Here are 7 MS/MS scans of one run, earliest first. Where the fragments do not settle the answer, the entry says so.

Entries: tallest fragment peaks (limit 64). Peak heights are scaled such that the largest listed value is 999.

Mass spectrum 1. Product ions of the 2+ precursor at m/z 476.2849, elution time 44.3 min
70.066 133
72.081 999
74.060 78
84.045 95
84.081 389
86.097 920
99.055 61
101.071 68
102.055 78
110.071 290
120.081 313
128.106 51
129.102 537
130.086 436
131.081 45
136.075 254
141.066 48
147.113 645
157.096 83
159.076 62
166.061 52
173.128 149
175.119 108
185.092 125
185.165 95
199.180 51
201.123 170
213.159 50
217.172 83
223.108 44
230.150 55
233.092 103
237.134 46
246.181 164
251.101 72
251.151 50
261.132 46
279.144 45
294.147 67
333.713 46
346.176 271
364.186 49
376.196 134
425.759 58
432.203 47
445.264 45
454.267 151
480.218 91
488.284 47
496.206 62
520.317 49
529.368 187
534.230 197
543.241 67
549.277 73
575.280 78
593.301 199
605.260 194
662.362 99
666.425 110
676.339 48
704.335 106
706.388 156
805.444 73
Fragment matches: -
Candidate sequences: unknown

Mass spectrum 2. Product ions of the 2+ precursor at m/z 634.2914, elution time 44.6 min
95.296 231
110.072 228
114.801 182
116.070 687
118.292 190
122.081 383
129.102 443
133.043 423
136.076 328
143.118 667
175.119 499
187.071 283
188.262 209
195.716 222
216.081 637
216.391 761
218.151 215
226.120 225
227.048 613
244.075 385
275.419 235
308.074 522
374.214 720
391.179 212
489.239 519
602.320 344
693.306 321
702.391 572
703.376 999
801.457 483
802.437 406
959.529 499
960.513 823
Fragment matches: 175.119 [y1 +R], 374.214 [y3 +QA], 489.239 [y4 +N(deam)], 602.320 [y5 +L], 703.376 [y6 +T], 802.437 [y7 +V], 960.513 [y9 +GT], 308.074 [b2 +C(cam)M(ox)], 244.075 [b2-CH4SO], 133.043 [a1]
Candidate sequences:
- C(cam)M(ox)GTVTLN(deam)QAR - 0.95
Residues whose order the peaks leave open: C1-M2, G3-T4, Q9-A10

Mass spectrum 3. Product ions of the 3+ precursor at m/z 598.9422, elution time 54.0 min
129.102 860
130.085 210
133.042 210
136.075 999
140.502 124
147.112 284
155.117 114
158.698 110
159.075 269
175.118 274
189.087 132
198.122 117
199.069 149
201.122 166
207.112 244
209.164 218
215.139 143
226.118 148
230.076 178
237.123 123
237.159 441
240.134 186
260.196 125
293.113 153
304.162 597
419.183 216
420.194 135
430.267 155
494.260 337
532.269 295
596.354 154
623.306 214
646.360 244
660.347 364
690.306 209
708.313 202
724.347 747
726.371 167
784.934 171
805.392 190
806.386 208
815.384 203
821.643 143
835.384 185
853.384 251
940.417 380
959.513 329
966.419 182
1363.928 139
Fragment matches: 147.112 [y1 +K], 260.196 [y2 +L], 494.260 [y4 +SM(ox)], 623.306 [y5 +E], 724.347 [y6 +T], 853.384 [y7 +E], 940.417 [y8 +S], 690.306 [y11(2+) +YEF], 708.313 [b6], 129.102 [y1-H2O], 130.085 [y1-NH3], 660.347 [y6-CH4SO], 835.384 [y7-H2O], 240.134 [b2-H2O], 419.183 [b7-H2O(2+)], 136.075 [immonium Y]
Candidate sequences:
- EKSAYEFSETESM(ox)LK - 0.99
Cleavage: one end was not made by the enzyme | Residues whose order the peaks leave open: E1-A4, Y5-E6, S12-M13

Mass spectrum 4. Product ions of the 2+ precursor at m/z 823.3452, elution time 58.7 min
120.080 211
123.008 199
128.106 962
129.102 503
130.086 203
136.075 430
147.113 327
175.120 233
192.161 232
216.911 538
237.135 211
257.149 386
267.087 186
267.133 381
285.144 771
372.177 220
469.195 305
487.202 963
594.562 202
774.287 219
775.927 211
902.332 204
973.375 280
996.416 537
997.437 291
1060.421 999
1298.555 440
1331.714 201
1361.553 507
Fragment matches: 175.120 [y1 +R], 774.287 [y5], 902.332 [y6 +Q], 973.375 [y7 +A], 1060.421 [y8 +S], 1361.553 [y11 +SDV], 285.144 [b2 +(ac)-LE], 372.177 [b3 +S], 487.202 [b4 +D], 996.416 [y8-CH4SO], 267.133 [b2-H2O], 469.195 [b4-H2O], 128.106 [a1], 257.149 [a2], 136.075 [immonium Y]
Candidate sequences:
- (ac)-LESDVSAQM(ox)EYC(cam)R - 0.85
Residues whose order the peaks leave open: L1-E2, M9-C12

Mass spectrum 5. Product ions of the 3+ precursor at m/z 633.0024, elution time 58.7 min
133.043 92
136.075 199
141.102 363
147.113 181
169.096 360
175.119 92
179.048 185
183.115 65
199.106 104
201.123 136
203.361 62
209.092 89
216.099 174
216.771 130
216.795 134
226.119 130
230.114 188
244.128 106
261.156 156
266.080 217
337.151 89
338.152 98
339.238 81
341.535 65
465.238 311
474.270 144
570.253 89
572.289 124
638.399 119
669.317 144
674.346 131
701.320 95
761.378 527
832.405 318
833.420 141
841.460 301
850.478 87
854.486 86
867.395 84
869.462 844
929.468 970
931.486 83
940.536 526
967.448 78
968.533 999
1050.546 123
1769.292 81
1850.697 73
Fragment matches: 147.113 [y1 +K], 261.156 [y2 +N], 474.270 [y4 +NV], 674.346 [y6 +AE], 761.378 [y7 +S], 929.468 [y9 +PA], 465.238 [y9(2+)], 230.114 [b2 +TQ], 572.289 [b4 +WR], 869.462 [b7 +PSL], 968.533 [b8 +V], 244.128 [y2-NH3], 940.536 [a8], 141.102 [internal PA-CO], 169.096 [internal PA], 201.123 [internal SL], 570.253 [internal PASAEN]
Candidate sequences:
- TQWRPSLVPASAENVNK - 0.99
Cleavage: one end was not made by the enzyme | Residues whose order the peaks leave open: T1-Q2, W3-R4, P5-L7, P9-A10, A12-E13, N14-V15

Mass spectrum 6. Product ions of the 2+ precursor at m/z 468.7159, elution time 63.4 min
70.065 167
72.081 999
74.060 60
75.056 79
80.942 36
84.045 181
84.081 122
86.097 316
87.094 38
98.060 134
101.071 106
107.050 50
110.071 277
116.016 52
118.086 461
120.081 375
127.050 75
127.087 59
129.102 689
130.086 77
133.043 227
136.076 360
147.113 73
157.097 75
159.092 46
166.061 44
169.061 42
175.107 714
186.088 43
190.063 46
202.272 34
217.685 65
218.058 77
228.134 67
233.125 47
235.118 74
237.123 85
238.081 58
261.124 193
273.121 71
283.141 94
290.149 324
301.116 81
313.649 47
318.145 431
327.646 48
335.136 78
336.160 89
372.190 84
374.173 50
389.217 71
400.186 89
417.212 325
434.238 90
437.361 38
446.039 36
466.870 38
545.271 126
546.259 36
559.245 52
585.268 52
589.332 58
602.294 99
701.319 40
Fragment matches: 118.086 [y1 +V], 175.107 [y2 +G], 335.136 [y3 +C(cam)], 318.145 [b2 +(+26)-QY], 417.212 [b3 +V], 545.271 [b4 +Q], 602.294 [b5 +G], 157.097 [y2-H2O], 301.116 [b2-NH3], 400.186 [b3-NH3], 585.268 [b5-NH3], 127.087 [a1], 290.149 [a2], 389.217 [a3], 186.088 [internal QG], 190.063 [internal GC(cam)-CO], 218.058 [internal GC(cam)], 228.134 [internal VQ], 72.081 [immonium V], 84.045 [immonium Q-NH3], 101.071 [immonium Q], 133.043 [immonium C(cam)], 136.076 [immonium Y]
Candidate sequences:
- (+26)-QYVQGC(cam)GV - 0.85
Residues whose order the peaks leave open: Q1-Y2

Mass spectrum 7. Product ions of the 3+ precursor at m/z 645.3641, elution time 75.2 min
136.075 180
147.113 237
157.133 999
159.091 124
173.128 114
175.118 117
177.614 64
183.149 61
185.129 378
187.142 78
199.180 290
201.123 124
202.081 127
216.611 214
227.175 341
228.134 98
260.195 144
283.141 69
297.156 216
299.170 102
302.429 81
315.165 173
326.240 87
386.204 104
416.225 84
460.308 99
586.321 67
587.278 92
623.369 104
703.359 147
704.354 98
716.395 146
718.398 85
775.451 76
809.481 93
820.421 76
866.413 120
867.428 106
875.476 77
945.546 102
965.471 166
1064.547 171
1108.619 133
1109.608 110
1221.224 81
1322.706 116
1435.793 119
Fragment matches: 147.113 [y1 +K], 260.195 [y2 +I], 187.142 [y3(2+) +L], 460.308 [y4 +S], 623.369 [y5 +Y], 945.546 [y7 +HK(cam)], 1108.619 [y8 +Y], 1322.706 [y10 +DV], 1435.793 [y11 +I], 718.398 [y11(2+)], 875.476 [y14(2+) +NSI], 185.129 [b2 +AL], 299.170 [b3 +N], 386.204 [b4 +S], 157.133 [a2], 173.128 [internal SI-CO], 199.180 [internal II-CO], 201.123 [internal SI], 202.081 [internal NS], 227.175 [internal II], 228.134 [internal LN], 297.156 [internal LNS-H2O], 315.165 [internal LNS], 136.075 [immonium Y]
Candidate sequences:
- ALNSIIDVYHK(cam)YSLIK - 0.35
- ALNSIIDVYH(cam)KYSLIK - 0.35

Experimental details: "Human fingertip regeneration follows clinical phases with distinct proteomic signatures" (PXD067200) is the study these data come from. In terms of species, the sample is from Homo sapiens. The proteins were cleaved with trypsin. MS instrument: Q Exactive HF.